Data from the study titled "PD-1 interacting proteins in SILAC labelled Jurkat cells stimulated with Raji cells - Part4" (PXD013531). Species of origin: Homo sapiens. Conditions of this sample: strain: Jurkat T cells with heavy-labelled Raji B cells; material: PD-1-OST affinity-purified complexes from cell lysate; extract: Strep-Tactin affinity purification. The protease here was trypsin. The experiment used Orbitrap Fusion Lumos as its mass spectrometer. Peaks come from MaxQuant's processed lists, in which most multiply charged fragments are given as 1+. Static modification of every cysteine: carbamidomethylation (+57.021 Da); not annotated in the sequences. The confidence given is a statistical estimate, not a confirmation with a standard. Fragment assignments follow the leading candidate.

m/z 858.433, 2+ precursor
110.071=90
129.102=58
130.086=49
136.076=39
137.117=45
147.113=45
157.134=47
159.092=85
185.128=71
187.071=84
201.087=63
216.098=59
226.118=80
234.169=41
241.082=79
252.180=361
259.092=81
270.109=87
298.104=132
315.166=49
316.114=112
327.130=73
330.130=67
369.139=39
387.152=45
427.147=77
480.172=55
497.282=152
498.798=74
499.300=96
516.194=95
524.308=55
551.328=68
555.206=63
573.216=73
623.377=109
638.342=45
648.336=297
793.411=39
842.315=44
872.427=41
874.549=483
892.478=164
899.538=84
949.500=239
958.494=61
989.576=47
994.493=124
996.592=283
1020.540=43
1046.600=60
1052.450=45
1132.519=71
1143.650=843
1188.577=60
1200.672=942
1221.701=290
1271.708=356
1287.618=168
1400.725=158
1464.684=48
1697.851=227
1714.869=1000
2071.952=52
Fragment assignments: 137.12 y_1-H2O, 187.07 b_2, 201.09 internal EA, 226.12 internal AGP, 234.17 y_2-H2O, 241.08 internal EE-H2O, 252.18 y_2, 259.09 internal EE, 270.11 internal PGD, 298.10 b_3-H2O, 316.11 b_3, 327.13 internal GPGD, 330.13 internal EEA, 387.15 internal GEEA, 427.15 b_4-H2O, 516.19 b_5, 524.31 internal PLLEA, 551.33 y_5, 555.21 b_6-H2O, 573.22 b_6, 623.38 internal PLLEAV, 842.32 b_9, 874.55 y_8, 989.58 y_9, 1046.60 y_10, 1052.45 b_11, 1143.65 y_11, 1200.67 y_12, 1271.71 y_13, 1464.68 b_15
Ranked matches:
1) EGEEAGPGDPLLEAVPK[+8.0142], probability 99%
Molecular formula: C68[13C]6H118N16[15N]2O28
Bond coverage: 11 of 16
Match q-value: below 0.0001
Protein's organism: Homo sapiens
Measured neutral mass: 1714.851 Da
Stretches of unproven order: E1-G2, P10-L11, E13-V15, P16-K17